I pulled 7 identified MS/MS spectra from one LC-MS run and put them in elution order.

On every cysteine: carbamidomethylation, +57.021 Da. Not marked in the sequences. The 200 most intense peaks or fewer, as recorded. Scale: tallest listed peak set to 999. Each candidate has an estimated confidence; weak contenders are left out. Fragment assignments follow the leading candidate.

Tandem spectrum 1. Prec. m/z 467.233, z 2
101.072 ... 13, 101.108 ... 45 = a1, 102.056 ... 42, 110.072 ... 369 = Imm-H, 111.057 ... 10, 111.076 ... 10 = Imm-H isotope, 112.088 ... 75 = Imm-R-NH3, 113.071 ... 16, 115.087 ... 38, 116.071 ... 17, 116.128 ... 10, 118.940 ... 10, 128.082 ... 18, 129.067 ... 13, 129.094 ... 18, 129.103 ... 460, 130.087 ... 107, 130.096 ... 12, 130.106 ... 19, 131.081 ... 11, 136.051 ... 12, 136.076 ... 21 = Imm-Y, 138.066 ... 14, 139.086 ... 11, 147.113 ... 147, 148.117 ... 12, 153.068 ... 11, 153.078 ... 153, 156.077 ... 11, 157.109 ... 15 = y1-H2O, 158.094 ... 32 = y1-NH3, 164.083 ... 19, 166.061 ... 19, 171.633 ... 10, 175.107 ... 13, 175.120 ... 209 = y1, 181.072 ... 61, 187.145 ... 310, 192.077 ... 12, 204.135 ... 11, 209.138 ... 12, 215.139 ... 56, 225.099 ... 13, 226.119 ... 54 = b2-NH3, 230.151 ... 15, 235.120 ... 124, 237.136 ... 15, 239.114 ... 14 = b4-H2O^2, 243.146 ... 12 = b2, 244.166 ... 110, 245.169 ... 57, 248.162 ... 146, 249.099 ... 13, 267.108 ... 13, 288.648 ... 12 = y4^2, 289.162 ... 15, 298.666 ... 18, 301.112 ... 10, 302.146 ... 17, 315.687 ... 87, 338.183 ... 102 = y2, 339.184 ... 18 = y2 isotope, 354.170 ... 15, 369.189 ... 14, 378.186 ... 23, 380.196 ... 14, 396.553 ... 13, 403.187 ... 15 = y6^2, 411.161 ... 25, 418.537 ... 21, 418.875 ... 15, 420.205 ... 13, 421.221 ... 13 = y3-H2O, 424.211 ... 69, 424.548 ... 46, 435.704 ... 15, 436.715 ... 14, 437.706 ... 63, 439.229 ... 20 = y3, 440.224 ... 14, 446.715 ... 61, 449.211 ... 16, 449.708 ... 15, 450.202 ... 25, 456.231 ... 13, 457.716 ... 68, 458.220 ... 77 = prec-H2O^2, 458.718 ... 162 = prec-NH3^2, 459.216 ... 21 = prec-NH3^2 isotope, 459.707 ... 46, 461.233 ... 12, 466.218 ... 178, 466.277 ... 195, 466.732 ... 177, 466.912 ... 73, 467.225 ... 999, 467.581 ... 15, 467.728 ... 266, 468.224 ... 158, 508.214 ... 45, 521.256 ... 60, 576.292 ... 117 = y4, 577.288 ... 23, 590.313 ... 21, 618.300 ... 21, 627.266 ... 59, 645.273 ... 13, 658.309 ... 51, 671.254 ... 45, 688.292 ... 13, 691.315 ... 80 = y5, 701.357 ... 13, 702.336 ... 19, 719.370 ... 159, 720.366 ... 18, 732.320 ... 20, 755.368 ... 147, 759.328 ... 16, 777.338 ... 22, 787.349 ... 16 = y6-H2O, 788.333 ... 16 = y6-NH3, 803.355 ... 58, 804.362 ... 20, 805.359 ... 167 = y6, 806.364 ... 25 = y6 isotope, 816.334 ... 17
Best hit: KNDHTYR (0.99)
Mods: none

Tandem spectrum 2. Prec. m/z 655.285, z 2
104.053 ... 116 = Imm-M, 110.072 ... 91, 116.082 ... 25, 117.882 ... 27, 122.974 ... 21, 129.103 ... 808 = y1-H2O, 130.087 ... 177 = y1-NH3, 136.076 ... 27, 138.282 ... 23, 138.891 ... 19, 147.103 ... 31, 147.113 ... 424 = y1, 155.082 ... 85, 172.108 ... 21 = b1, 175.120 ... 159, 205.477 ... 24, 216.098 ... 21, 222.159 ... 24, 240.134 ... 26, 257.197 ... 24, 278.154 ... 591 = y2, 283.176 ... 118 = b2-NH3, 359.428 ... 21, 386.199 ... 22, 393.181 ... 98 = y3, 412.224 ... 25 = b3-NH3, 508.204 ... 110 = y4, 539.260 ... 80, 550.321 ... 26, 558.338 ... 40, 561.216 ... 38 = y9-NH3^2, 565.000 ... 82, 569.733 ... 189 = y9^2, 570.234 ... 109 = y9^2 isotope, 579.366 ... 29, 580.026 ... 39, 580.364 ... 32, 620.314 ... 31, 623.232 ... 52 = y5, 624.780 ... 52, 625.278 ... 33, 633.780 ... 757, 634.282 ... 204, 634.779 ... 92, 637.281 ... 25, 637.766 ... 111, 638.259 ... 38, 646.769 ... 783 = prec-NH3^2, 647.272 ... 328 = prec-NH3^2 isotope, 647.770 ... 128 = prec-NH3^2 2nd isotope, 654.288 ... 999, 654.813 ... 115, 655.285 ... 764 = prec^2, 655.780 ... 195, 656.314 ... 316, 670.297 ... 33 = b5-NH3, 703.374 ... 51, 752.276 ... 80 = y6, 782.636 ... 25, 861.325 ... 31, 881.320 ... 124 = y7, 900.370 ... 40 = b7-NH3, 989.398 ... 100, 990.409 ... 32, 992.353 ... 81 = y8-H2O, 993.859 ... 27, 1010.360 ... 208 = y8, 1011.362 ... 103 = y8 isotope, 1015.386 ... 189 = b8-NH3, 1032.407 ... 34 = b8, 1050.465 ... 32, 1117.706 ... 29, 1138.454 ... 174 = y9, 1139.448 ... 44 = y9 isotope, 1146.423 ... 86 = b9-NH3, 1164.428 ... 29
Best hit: [Carbamyl]-KKEEEDDDMK (0.99)
Mods: carbamylation on the N-terminus

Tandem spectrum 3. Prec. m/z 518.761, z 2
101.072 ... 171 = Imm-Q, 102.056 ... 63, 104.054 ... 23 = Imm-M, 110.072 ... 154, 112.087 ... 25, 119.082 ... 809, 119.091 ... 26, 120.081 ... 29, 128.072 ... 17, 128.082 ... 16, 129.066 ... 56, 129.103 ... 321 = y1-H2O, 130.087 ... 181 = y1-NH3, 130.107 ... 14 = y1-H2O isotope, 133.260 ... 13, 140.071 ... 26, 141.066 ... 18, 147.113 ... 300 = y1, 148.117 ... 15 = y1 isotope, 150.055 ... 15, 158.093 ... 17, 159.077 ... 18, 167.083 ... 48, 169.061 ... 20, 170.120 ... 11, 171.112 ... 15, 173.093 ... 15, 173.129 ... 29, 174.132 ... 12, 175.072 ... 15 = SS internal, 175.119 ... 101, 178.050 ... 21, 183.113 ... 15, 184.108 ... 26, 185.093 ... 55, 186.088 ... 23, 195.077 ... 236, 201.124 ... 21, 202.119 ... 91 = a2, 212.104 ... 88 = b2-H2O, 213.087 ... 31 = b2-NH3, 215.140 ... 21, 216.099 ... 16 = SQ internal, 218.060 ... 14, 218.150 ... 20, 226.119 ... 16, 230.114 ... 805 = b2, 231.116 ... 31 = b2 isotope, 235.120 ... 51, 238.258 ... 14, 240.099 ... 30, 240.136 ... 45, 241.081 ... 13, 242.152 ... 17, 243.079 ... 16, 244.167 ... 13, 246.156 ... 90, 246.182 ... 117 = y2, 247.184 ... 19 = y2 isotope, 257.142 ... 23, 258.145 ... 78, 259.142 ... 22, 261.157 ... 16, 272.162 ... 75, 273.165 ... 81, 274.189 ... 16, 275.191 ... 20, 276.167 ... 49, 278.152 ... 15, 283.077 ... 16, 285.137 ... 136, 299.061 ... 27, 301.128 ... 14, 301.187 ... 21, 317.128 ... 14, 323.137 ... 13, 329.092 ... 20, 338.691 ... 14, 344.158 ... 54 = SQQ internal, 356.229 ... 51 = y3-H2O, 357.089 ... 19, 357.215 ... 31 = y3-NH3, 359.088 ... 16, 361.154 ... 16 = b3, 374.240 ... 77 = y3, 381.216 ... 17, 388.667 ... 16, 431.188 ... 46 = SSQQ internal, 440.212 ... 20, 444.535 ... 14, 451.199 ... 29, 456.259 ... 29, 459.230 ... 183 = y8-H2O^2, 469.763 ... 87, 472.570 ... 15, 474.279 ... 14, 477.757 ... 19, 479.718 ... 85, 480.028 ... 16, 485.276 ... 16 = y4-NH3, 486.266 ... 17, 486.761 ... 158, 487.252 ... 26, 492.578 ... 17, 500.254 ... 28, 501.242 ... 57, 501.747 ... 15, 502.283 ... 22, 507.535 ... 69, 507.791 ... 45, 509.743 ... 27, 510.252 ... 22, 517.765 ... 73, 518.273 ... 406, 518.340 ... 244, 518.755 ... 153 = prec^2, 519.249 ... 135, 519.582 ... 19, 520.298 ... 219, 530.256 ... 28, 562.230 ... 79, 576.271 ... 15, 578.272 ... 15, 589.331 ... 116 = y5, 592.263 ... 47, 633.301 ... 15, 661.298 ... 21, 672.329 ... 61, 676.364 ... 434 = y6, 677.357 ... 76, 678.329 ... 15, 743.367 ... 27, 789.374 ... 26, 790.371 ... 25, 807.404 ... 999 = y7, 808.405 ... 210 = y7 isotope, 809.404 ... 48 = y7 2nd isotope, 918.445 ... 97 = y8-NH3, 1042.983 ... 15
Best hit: TQMSSQQVK (0.99)
Mods: none

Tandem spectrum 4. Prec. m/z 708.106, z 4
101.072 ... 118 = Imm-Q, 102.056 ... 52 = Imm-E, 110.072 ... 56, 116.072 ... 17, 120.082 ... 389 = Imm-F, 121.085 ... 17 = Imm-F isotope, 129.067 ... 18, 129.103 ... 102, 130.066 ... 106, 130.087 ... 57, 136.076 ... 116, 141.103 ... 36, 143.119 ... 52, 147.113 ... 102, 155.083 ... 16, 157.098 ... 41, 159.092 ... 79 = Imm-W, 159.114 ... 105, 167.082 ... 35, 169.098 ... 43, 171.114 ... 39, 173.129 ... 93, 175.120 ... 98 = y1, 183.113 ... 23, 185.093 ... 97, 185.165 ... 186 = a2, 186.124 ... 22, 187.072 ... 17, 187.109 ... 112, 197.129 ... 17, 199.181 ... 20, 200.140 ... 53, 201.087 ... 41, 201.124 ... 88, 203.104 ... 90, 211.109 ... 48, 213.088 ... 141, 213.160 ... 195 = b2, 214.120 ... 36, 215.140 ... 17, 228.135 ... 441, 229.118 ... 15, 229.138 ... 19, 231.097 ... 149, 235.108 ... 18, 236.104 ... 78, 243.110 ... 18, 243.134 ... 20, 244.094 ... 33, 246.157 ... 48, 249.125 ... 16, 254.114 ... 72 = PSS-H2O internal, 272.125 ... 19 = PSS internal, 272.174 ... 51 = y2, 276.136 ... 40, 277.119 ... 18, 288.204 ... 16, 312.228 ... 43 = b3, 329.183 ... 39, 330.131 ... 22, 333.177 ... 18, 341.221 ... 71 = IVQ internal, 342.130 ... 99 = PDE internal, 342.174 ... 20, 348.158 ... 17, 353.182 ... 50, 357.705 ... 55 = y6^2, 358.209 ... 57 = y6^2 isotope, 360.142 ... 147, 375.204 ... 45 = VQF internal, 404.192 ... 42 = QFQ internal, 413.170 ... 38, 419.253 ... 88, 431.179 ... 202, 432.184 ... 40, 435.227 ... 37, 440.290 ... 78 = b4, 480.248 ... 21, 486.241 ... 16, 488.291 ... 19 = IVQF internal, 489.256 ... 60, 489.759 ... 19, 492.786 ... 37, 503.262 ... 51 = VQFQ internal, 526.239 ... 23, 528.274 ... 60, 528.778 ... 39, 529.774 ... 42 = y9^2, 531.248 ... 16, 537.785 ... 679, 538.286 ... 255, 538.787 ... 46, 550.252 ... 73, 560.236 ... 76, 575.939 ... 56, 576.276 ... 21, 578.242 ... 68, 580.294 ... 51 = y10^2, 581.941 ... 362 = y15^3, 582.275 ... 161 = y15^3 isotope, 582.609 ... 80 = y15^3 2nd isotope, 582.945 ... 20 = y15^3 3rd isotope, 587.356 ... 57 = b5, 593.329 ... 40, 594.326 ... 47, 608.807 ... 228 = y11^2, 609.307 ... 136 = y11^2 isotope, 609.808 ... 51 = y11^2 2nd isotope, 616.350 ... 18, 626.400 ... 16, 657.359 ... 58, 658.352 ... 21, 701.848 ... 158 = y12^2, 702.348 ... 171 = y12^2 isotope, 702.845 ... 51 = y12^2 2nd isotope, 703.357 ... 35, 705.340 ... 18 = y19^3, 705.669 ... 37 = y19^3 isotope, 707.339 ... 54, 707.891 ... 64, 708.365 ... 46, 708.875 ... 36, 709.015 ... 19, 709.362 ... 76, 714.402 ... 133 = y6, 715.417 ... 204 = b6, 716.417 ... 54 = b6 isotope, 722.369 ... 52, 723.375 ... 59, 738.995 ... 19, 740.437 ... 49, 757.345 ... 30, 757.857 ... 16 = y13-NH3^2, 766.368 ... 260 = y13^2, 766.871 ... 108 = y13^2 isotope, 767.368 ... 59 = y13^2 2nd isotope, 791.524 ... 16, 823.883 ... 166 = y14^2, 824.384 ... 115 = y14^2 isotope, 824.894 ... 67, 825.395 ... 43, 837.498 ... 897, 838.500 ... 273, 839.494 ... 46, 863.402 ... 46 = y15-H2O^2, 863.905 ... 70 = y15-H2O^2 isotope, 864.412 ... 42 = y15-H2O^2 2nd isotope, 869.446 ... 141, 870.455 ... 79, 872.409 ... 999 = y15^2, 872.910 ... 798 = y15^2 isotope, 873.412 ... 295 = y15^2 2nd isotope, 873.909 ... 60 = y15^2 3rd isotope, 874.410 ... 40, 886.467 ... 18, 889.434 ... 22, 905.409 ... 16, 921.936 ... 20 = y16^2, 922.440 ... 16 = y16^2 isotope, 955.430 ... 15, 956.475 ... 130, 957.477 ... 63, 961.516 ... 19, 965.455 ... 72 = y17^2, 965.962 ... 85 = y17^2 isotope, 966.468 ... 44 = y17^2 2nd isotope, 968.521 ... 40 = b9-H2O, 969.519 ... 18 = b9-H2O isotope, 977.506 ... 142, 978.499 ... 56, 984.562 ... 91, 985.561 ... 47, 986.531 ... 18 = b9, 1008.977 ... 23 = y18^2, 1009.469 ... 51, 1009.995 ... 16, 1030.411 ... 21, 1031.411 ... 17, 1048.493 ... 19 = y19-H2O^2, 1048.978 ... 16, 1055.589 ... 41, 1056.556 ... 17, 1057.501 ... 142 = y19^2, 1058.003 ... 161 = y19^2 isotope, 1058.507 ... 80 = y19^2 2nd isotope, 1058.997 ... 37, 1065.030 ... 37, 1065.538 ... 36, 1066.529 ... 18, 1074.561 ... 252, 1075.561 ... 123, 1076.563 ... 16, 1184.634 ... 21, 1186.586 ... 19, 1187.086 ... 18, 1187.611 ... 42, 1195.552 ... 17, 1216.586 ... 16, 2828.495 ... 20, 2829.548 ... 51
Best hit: VIVQFQPSSVPDEWGTTQDGQTRPR picked at isotope +1 (0.90)
Mods: none

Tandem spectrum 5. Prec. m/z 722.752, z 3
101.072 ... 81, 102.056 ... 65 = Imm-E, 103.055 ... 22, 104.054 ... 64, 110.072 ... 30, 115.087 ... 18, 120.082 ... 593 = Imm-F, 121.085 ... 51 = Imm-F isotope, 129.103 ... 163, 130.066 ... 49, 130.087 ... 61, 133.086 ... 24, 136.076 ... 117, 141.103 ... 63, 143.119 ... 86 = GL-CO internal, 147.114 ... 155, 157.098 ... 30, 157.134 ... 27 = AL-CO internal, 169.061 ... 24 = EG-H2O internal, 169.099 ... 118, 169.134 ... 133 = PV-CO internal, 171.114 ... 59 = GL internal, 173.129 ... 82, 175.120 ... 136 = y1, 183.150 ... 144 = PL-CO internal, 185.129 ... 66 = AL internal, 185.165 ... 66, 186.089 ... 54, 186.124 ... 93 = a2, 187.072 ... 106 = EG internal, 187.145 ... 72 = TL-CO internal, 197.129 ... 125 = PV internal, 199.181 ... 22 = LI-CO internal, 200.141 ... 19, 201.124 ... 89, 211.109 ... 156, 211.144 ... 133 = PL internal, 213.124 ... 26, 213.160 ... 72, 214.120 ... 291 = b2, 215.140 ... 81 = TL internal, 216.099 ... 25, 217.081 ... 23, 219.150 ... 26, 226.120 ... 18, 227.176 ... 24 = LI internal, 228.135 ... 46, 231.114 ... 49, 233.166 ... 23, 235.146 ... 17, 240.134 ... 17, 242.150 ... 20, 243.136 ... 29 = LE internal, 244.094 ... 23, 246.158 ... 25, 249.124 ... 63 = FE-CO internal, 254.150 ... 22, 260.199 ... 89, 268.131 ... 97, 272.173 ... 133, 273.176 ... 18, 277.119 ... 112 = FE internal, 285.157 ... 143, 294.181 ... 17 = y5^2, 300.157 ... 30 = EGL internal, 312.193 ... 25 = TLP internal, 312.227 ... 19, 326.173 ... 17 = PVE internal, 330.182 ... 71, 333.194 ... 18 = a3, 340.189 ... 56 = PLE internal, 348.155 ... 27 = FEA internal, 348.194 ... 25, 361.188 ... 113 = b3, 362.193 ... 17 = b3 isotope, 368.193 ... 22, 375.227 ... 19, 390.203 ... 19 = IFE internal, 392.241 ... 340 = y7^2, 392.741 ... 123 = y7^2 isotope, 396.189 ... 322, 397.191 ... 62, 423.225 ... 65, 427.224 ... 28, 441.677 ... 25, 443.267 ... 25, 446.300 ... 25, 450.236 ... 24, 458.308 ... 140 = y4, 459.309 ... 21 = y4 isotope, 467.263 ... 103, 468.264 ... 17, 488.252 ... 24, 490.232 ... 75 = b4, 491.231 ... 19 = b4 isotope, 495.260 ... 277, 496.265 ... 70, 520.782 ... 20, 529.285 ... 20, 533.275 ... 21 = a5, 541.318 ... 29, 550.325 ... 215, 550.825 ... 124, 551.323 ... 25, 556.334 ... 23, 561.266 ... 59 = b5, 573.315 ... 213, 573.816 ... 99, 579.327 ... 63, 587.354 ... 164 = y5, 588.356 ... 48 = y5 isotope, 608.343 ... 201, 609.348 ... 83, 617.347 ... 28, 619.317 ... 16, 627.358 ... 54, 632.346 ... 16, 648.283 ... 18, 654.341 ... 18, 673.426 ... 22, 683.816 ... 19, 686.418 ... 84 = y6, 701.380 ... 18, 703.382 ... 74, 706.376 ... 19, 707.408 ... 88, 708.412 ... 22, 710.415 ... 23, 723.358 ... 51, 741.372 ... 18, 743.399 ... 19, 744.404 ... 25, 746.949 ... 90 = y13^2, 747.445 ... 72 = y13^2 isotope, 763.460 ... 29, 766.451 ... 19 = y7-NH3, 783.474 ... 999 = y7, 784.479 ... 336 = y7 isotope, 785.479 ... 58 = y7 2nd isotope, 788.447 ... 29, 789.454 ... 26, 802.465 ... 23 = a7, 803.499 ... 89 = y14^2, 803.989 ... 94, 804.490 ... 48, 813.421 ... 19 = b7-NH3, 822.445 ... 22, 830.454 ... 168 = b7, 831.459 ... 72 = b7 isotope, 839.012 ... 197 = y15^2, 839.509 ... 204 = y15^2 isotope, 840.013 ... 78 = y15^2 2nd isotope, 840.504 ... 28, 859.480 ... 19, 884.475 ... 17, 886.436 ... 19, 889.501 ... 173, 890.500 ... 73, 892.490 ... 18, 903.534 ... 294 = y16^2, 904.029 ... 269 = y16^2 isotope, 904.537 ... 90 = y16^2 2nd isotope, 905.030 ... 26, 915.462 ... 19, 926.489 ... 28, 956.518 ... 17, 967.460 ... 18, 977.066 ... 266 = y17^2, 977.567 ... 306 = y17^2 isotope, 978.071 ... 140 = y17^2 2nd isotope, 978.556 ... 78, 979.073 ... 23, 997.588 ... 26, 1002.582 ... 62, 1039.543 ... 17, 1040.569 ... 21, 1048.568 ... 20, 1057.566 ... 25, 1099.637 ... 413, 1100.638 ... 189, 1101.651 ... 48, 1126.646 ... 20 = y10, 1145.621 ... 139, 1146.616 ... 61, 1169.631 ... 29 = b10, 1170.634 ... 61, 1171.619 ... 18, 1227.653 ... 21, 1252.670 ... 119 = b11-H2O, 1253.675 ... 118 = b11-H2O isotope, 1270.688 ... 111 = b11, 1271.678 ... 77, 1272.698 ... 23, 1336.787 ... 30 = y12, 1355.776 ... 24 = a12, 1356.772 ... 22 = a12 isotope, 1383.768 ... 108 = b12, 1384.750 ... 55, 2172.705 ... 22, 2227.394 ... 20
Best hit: [Carbamyl]-GIFEALRPLETLPVEGLIR (0.99)
Mods: carbamylation on the N-terminus

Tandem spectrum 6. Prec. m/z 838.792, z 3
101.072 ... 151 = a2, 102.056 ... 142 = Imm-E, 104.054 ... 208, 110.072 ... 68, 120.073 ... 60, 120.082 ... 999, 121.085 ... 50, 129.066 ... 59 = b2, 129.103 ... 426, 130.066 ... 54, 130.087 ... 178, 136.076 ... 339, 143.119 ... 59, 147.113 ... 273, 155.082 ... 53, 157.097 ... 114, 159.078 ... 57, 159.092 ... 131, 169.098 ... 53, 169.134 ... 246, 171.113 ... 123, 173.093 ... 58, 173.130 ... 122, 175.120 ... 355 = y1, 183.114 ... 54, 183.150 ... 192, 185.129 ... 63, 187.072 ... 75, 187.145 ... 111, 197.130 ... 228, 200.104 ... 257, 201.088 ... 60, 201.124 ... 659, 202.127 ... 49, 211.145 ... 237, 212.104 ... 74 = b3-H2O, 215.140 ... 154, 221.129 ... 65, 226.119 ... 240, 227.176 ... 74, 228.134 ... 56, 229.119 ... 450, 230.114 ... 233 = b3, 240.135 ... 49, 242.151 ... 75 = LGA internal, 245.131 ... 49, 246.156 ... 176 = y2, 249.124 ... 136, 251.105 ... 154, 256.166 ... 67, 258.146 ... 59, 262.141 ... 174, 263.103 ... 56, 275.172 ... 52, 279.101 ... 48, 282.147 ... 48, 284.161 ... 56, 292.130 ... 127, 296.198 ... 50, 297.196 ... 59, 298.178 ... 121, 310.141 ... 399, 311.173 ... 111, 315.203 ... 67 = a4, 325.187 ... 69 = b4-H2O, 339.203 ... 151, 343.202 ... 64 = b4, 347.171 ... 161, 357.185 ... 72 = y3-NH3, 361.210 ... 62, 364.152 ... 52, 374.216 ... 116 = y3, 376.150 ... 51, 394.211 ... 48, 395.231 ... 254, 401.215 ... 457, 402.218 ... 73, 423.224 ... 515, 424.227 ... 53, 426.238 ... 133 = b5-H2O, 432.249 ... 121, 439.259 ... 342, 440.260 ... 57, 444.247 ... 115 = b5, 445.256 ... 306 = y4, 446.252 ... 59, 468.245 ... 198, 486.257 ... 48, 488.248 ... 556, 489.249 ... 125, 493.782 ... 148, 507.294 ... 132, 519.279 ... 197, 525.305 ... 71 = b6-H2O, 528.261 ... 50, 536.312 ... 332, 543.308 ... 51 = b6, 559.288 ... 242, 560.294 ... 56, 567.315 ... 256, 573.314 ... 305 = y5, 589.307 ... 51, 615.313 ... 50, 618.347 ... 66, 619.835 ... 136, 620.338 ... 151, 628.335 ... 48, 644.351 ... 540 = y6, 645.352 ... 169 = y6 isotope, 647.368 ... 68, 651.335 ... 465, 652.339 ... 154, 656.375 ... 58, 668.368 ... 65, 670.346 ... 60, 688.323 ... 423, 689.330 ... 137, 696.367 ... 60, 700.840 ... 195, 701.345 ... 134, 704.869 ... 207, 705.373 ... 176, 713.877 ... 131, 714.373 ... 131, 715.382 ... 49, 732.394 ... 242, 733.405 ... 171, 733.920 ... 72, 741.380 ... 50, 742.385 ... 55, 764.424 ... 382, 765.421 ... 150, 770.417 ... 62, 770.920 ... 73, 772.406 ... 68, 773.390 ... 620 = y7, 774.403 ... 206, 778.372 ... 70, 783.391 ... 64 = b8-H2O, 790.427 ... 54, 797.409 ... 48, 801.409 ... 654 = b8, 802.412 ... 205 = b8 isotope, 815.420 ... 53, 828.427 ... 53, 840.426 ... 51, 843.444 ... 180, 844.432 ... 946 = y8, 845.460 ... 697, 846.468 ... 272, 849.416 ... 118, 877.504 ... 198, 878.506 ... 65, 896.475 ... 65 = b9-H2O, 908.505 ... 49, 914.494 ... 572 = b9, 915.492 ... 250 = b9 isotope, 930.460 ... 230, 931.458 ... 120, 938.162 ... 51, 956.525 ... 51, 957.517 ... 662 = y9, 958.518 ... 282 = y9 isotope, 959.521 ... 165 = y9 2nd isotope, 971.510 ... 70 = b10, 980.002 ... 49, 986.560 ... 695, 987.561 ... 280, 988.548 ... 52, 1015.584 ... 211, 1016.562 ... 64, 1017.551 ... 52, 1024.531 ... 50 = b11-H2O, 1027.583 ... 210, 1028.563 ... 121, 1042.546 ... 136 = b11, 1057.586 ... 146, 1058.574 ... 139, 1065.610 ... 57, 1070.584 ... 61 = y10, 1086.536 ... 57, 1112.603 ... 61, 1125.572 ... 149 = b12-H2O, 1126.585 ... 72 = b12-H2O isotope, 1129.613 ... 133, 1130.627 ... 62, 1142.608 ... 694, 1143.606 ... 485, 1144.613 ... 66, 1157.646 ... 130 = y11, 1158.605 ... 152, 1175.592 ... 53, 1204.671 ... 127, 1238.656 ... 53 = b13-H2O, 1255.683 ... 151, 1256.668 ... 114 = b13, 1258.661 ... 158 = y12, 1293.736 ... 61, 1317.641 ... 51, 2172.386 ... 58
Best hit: AGTLTVEELGATLTSLLAQ[Deamidated]AQAQAR (0.99)
Mods: deamidation on Q19

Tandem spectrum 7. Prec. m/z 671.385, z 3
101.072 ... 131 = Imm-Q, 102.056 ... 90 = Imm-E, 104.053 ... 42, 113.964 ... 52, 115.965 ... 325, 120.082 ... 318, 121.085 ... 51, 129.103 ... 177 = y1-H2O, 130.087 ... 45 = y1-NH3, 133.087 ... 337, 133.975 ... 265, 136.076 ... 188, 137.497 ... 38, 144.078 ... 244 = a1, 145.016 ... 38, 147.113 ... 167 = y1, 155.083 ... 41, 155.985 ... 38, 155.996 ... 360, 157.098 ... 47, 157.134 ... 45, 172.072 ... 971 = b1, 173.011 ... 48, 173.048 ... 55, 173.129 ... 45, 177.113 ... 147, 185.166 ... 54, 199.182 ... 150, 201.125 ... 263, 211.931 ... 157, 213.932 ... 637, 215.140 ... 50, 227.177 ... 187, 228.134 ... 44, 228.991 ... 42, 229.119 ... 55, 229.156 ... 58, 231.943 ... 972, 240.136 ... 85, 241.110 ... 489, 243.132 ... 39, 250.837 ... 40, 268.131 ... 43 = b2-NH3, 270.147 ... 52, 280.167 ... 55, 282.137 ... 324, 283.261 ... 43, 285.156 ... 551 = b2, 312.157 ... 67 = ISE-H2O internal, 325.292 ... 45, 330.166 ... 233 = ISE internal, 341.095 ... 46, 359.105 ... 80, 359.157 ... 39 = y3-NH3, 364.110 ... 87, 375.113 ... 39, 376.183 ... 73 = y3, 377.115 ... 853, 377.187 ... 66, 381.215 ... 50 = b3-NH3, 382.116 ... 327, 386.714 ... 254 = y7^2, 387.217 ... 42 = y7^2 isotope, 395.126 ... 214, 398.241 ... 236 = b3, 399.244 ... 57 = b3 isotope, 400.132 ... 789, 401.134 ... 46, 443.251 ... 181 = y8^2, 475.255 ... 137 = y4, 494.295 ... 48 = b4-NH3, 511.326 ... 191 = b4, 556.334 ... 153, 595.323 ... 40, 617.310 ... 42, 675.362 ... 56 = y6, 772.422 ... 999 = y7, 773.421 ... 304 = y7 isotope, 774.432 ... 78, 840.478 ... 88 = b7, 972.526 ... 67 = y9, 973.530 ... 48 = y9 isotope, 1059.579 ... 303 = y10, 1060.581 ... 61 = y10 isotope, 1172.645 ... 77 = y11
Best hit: [Carbamyl]-QIIISEIISSLPSIVNDK (0.99)
Mods: carbamylation on the N-terminus

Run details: The sample was sourced from Homo sapiens. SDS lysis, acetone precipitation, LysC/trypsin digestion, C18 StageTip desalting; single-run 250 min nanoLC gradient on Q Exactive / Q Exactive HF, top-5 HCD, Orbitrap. Experimental condition: material: cell line; strain: IGROV1. Cleavage enzyme: trypsin. Spectra were acquired by HCD fragmentation.